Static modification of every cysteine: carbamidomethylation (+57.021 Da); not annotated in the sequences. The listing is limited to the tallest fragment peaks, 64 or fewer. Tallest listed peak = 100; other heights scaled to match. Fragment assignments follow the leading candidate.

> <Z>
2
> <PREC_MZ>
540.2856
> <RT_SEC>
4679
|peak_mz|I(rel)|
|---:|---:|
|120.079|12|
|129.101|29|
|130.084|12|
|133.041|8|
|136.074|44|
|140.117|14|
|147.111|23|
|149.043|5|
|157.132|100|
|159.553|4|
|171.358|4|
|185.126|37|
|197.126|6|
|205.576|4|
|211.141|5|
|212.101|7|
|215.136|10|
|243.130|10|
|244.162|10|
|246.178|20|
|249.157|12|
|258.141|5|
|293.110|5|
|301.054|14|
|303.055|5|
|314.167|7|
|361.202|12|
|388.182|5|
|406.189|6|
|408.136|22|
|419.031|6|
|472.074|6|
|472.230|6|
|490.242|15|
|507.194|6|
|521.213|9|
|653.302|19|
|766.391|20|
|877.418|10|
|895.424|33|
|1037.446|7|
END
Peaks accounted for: 129.101 -> y1-H2O, 130.084 -> y1-NH3, 136.074 -> imm. Y, 147.111 -> y1, 157.132 -> a2, 185.126 -> b2, 215.136 -> int LE-CO, 243.130 -> int LE, 246.178 -> y2, 293.110 -> int YE, 314.167 -> b3, 361.202 -> y3, 388.182 -> int ELY-H2O, 406.189 -> int ELY, 408.136 -> int YED, 472.230 -> y4-H2O, 490.242 -> y4, 653.302 -> y5, 766.391 -> y6, 877.418 -> y7-H2O, 895.424 -> y7
Ranked matches:
* ALELYEDVK (confidence 0.99)
Formula: C49H78N10O17 | Calculated monoisotopic mass: 1078.5546 Da | Precursor error: +1.9 ppm | Intensity explained: 75% | Backbone bonds with an ion: 7 of 8 | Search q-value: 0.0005 | Order taken from the database: A1-L2

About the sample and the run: Experimental condition: organism: Nicotiana benthamiana. Proteins were digested with trypsin. Peptides were fragmented with HCD and the spectra were recorded on Orbitrap Exploris 480.